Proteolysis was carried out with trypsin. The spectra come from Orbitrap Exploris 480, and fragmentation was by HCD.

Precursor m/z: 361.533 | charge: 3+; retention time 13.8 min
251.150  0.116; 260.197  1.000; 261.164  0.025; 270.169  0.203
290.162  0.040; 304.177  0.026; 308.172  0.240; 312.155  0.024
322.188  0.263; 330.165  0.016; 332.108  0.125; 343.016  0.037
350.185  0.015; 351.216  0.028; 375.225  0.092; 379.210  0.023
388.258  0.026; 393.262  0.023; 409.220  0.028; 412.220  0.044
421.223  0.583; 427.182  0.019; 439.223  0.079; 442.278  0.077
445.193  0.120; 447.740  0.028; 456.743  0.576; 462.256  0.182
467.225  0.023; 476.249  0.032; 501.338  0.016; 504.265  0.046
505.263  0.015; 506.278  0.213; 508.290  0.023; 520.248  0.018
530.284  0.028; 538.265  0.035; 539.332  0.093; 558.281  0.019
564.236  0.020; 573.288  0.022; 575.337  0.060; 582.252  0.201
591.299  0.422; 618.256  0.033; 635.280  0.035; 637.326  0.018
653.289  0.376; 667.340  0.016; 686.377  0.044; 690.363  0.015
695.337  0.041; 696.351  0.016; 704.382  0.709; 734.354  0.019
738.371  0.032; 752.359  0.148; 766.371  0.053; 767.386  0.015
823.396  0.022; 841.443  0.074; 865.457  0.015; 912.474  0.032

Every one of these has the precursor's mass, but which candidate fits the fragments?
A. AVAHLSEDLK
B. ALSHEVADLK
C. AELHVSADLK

Select A (AVAHLSEDLK). Matching b and y ions: 13 for A, 7 for B and 5 for C.

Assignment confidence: 99%
Identified fragments: 260.197 = y2, 375.225 = y3, 504.265 = y4, 591.299 = y5, 704.382 = y6, 841.443 = y7, 421.223 = y7^2, 912.474 = y8, 456.743 = y8^2, 506.278 = y9^2, 379.210 = b4, 290.162 = b6^2, 823.396 = b8, 573.288 = y5-H2O, 686.377 = y6-H2O, 412.220 = y7-H2O^2, 447.740 = y8-H2O^2, 690.363 = b7-H2O, 351.216 = a4, 251.150 = int HL, 308.172 = int VAH, 312.155 = int LSE-H2O, 322.188 = int AHL, 330.165 = int LSE, 332.108 = int SED, 409.220 = int AHLS, 445.193 = int LSED, 467.225 = int HLSE